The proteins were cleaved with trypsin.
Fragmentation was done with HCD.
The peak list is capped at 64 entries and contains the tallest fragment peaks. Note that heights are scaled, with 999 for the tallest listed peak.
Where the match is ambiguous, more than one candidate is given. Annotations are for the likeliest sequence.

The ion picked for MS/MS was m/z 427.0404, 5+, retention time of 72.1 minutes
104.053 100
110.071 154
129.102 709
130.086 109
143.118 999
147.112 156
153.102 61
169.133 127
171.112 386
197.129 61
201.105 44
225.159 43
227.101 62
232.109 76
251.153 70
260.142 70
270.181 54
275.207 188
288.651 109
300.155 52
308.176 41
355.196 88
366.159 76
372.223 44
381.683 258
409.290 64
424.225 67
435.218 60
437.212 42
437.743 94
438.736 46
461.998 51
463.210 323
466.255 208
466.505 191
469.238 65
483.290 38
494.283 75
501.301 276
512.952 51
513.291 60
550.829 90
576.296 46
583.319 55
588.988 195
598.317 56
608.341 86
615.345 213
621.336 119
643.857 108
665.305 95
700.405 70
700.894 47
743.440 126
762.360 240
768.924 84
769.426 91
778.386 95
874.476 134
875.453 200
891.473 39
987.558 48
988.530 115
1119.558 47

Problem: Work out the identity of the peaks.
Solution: {"147.11": "y1 +K", "275.21": "y2 +K", "501.30": "y4 +PE", "251.15": "y4²⁺", "615.35": "y5 +N", "308.18": "y5²⁺", "743.44": "y6 +K", "372.22": "y6²⁺", "874.48": "y7 +M", "437.74": "y7²⁺", "987.56": "y8 +L", "494.28": "y8²⁺", "550.83": "y9²⁺ +I", "608.34": "y10²⁺ +D", "643.86": "y11²⁺ +A", "700.41": "y12²⁺ +L", "768.92": "y13²⁺ +H", "512.95": "y13³⁺", "588.99": "y15³⁺ +PM", "621.34": "y16³⁺ +P", "171.11": "b2 +GL", "270.18": "b3 +V", "129.10": "y1-H2O", "130.09": "y1-NH3", "483.29": "y4-H2O", "598.32": "y5-NH3", "153.10": "b2-H2O", "143.12": "a2", "169.13": "internal VP-CO", "197.13": "internal VP", "227.10": "internal PE", "260.14": "internal MK", "300.16": "internal LAD", "355.20": "internal PEK", "366.16": "internal PMH", "437.21": "internal HLAD", "463.21": "internal PPMH", "469.24": "internal KNPE", "576.30": "internal PPMHL", "665.31": "internal PMHLAD", "104.05": "imm(M)", "110.07": "imm(H)", "513.29": "y13³⁺ iso1", "769.43": "y13²⁺ iso1"}

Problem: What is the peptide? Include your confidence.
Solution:
1. GLVPPMHLADILMKNPEKK (prob. 99%)

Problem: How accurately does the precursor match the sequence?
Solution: The expected m/z is 427.0411, making the error -1.7 ppm.

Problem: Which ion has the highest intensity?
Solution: What appears at m/z 143.118 is a2, namely the first 2 residues (GL), charge 1+, minus CO.